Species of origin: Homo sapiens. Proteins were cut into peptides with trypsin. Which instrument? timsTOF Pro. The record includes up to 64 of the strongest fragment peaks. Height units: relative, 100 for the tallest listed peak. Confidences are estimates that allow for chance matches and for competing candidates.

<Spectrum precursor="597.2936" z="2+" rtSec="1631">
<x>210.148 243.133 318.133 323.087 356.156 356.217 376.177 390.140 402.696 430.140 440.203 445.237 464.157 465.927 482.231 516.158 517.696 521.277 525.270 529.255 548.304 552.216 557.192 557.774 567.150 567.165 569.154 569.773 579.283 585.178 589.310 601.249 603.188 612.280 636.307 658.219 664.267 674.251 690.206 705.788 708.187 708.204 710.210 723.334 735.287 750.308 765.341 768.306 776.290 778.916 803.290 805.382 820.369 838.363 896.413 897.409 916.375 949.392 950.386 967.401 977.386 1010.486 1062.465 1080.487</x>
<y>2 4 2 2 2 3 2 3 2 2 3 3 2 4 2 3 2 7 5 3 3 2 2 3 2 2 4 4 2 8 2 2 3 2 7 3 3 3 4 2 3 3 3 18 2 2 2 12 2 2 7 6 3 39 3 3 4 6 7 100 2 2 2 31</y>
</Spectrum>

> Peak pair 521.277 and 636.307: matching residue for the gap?
That is a gap of 115.030, so it matches aspartate (D) (residue mass 115.027).

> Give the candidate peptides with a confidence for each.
{"IIEDSDC[Propionamide]SIK": 0.99}

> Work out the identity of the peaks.
* 967.401 = y8
* 838.363 = y7
* 1080.487 = y9
* 723.334 = y6
* 521.277 = y4
* 950.386 = y8-NH3
* 636.307 = y5
* 949.392 = y8-H2O
* 243.133 = internal-IE
* 916.375 = b8-H2O
* 356.217 = b3
* 1062.465 = y9-H2O

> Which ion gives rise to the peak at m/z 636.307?
m/z 636.307 is identified as y5, representing the last 5 residues (DCSIK), charge 1+.

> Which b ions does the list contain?
b3.

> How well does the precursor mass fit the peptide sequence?
By calculation the m/z is 597.2896, which means an error of +6.8 ppm.